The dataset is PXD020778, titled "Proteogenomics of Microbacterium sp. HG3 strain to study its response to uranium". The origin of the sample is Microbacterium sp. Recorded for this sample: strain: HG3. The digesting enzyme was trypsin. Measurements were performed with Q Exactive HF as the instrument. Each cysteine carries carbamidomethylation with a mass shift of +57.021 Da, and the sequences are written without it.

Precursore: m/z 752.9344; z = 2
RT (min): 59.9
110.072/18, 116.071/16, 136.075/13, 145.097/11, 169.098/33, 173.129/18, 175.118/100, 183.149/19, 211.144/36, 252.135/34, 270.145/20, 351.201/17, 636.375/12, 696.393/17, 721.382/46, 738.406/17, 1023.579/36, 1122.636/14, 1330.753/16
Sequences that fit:
  IPATVTALPFYRR (confidence 0.99)
Calculated mass: 1503.8562 Da; Matched intensity: 84%; Bonds covered: 6 of 12; Measured neutral mass: 1503.854 Da; Order not fixed by the main ion series: A3-T4, T6-L8, P9-R12
What each peak is: imm Y at 136.075; internal PA at 169.098; y1 at 175.118; a2 at 183.149; b2 at 211.144; internal PAT-H2O at 252.135; internal PAT at 270.145; b7-H2O at 636.375; y12^2 at 696.393; y5-NH3 at 721.382; y5 at 738.406; y8 at 1023.579; y9 at 1122.636; b12 at 1330.753